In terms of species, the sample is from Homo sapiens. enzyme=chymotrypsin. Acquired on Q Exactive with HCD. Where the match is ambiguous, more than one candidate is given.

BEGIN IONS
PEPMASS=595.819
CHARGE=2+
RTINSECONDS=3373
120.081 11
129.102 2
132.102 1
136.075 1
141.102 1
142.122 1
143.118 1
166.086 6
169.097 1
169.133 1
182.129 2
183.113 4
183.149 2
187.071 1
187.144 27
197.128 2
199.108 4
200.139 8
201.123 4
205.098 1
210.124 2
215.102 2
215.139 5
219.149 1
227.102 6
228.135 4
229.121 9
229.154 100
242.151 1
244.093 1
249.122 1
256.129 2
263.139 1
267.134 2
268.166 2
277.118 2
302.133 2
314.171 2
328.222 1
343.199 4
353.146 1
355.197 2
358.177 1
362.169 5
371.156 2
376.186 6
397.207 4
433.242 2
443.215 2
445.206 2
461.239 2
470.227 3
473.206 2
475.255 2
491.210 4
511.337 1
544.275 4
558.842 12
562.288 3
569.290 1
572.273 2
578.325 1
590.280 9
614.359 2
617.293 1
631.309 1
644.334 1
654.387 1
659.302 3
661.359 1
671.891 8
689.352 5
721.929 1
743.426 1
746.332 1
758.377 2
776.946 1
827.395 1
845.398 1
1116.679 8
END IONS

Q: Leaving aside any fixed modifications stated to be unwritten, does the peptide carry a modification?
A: Negative.

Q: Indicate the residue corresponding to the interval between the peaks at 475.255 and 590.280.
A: Subtraction gives 115.025, which matches the residue mass of aspartate (D) (115.027).

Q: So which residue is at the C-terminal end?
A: It is leucine or isoleucine (L/I).

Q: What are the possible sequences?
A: VEFVDVSSVPL
Estimated probability: 99%

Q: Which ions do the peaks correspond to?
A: 120.081 = immonium F; 132.102 = y1; 169.133 = internal VP-CO; 197.128 = internal VP; 201.123 = a2; 215.102 = internal VD; 229.121 = b2; 229.154 = y2; 249.122 = internal EF-CO; 277.118 = internal EF; 302.133 = internal DVS; 314.171 = internal VDV; 328.222 = y3; 358.177 = b3-H2O; 362.169 = internal FVD; 376.186 = b3; 461.239 = internal FVDV; 475.255 = b4; 491.210 = internal EFVD; 562.288 = a5; 572.273 = b5-H2O; 590.280 = b5; 661.359 = a6; 689.352 = b6; 758.377 = b7-H2O; 845.398 = b8-H2O

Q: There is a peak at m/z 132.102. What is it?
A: The signal at m/z 132.102 corresponds to y1, namely the last residue (L), charge 1+.

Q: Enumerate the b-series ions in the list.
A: b2, b3, b4, b5 and b6.

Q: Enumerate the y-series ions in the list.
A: y1, y2 and y3.